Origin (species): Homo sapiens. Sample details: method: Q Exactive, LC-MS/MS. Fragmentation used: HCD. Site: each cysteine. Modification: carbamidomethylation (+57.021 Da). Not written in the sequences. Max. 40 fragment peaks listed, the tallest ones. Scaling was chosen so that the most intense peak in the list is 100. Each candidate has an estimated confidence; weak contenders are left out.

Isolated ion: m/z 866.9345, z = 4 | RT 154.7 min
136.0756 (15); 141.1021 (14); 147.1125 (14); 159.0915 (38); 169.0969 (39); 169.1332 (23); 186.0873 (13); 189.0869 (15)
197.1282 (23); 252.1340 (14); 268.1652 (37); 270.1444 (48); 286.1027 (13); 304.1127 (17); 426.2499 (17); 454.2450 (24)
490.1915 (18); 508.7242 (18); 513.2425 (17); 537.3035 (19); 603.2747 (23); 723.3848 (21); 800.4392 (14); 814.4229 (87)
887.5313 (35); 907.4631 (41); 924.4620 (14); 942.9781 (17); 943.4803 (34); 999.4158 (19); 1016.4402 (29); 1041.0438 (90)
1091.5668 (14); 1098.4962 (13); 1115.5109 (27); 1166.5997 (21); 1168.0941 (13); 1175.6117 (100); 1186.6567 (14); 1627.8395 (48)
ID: TSDWLNANNVPATPVAWPSQEGQNPSLSSIRK
Confidence: 0.90
Other possibilities: none
Modifications: none; Monoisotopic mass: 3463.7120 Da; Explained intensity: 87%; From protein: Carbamoyl-phosphate synthase [ammonia], mitochondrial (CPS1, P31327); Residues: 1394-1425
Identified fragments:
- 147.1125: y1
- 887.5313: y8
- 1186.6567: y11
- 1627.8395: y15
- 814.4229: y15^2+
- 907.4631: y16^2+
- 942.9781: y17^2+
- 1041.0438: y19^2+
- 1091.5668: y20^2+
- 1175.6117: y22^2+
- 189.0869: b2
- 304.1127: b3
- 490.1915: b4
- 603.2747: b5
- 1016.4402: b9
- 1115.5109: b10
- 1166.5997: y22-H2O^2+
- 286.1027: b3-H2O
- 999.4158: b9-NH3
- 141.1021: int. PA-CO
- 169.0969: int. PA
- 169.1332: int. VP-CO
- 186.0873: int. NA
- 197.1282: int. VP
- 252.1340: int. PAT-H2O
- 268.1652: int. VPA
- 270.1444: int. PAT
- 454.2450: int. PVAW
- 537.3035: int. PATPVA
- 159.0915: imm. W
- 943.4803: y17^2+ iso1